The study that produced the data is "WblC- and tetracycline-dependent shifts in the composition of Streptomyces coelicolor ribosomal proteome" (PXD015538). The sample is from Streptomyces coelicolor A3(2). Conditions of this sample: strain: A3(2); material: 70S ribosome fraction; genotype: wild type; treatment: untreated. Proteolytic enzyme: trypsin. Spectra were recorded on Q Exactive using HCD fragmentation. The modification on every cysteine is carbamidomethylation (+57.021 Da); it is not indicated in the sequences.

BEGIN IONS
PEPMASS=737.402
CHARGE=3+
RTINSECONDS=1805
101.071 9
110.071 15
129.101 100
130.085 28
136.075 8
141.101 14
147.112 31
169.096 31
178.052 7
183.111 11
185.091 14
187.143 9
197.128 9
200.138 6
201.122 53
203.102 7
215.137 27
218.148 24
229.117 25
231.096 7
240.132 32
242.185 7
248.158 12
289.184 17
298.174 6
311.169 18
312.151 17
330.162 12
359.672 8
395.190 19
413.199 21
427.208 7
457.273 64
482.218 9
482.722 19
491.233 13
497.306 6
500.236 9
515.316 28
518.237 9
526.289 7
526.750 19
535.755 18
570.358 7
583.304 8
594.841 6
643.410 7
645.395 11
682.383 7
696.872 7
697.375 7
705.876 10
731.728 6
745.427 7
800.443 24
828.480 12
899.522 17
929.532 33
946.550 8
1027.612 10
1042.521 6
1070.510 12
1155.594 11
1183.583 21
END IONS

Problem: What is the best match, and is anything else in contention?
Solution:
- QGHRQQYTAIKVTEIPAAAK | 99%

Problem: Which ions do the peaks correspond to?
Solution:
* 101.071 = a_1
* 110.071 = imm(H)
* 129.101 = y_1-H2O
* 130.085 = y_1-NH3
* 136.075 = imm(Y)
* 141.101 = PA-CO internal
* 147.112 = y_1
* 169.096 = PA internal
* 200.138 = y_2-H2O
* 201.122 = y_2-NH3
* 203.102 = TE-CO internal
* 218.148 = y_2
* 231.096 = TE internal
* 240.132 = PAA internal
* 242.185 = IK internal
* 289.184 = y_3
* 311.169 = PAAA internal
* 359.672 = b_6-NH3^2+
* 457.273 = y_5
* 491.233 = b_8-H2O^2+
* 500.236 = b_8^2+
* 526.750 = b_9-H2O^2+
* 535.755 = b_9^2+
* 570.358 = y_6
* 696.872 = b_12-H2O^2+
* 697.375 = b_12-NH3^2+
* 705.876 = b_12^2+
* 731.728 = precursor-NH3^3+
* 800.443 = y_8
* 899.522 = y_9
* 1027.612 = y_10
* 1070.510 = b_9
* 1155.594 = a_10
* 1183.583 = b_10
Probable second peptide in the scan: DLTTITGQKPAVTK (2+), giving b_2 229.117, y_2 248.158, b_3 330.162, y_5 515.316, y_6 643.410, y_9 929.532